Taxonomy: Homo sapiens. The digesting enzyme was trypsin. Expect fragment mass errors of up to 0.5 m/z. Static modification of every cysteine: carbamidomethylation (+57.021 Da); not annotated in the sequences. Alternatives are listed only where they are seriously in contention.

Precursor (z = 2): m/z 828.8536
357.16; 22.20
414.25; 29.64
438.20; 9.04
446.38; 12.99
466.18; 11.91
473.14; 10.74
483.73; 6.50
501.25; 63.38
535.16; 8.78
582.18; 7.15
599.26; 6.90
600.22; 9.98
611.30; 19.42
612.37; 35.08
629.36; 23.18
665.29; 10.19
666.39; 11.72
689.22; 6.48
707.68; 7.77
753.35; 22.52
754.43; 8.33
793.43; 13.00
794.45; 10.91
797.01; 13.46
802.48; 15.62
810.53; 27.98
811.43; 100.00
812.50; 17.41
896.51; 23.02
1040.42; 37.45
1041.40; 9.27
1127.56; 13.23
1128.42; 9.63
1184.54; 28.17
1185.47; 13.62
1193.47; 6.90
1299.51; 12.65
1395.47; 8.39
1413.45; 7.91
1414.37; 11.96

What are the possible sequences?
GADNDGSGSE[+14.0157]SGYTTPK (confidence 90%)

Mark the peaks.
y4 = 446.38 | y6 = 666.39 | y7 = 753.35 | y8 = 896.51 | y10 = 1040.42 | y11 = 1127.56 | y12 = 1184.54 | y13 = 1299.51 | y14(2+) = 707.68 | b5 = 473.14 | b15 = 1413.45 | b7-H2O = 599.26 | b7-NH3 = 600.22 | b13-H2O = 1193.47 | b15-H2O or y14-H2O = 1395.47 | y7+i = 754.43 | y10+i = 1041.40 | y11+i = 1128.42 | y12+i = 1185.47

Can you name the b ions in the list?
b5 and b15.

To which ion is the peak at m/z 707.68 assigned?
m/z 707.68: y14(2+), the last 14 residues (NDGSGSESGYTTPK), charge 2+.

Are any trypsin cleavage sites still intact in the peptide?
No.